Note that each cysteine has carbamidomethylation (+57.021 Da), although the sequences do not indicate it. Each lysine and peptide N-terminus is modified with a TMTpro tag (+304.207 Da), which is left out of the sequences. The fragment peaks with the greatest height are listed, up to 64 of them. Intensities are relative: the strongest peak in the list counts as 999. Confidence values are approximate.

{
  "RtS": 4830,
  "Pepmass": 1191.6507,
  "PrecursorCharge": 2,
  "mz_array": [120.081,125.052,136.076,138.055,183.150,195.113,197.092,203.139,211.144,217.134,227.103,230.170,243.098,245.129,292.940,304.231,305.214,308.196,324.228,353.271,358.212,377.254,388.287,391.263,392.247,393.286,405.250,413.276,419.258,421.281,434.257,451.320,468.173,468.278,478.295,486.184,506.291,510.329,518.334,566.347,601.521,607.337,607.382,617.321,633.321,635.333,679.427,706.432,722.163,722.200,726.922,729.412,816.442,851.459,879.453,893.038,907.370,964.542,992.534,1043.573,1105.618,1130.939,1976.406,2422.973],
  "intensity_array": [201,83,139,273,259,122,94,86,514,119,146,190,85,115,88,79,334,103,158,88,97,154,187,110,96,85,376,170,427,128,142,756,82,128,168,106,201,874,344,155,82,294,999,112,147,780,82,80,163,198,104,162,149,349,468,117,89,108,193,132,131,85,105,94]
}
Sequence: NSEPFIIFSGGLSYDK
How sure: 99%
PTMs: only the fixed ones | Molecular formula: C98[13C]14H170N20[15N]4O32 | Monoisotopic mass: 2381.2764 Da | Precursor mass error: +4.4 ppm | Bond coverage: 11 of 15 | Residues whose order the peaks leave open: P4-F5, F8-S9, G10-L12
Explained peaks: 120.081 [immonium F] | 136.076 [immonium Y] | 305.214 [cleaved tag] | 358.212 [internal PFI] | 391.263 [a1+] | 419.258 [b1+] | 451.320 [y1+] | 478.295 [a2+] | 506.291 [b2+] | 566.347 [y2+] | 607.337 [a3+] | 617.321 [b3-H2O+] | 635.333 [b3+] | 729.412 [y3+] | 816.442 [y4+] | 851.459 [a5+] | 879.453 [b5+] | 964.542 [a6+] | 992.534 [b6+] | 1043.573 [y7+] | 1105.618 [b7+]

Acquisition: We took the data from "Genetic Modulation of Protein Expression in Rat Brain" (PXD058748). Sample origin: Rattus norvegicus. Sample conditions: material: whole brain. Proteins were subjected to digestion with trypsin. Note that the data were acquired on Orbitrap Fusion with HCD fragmentation.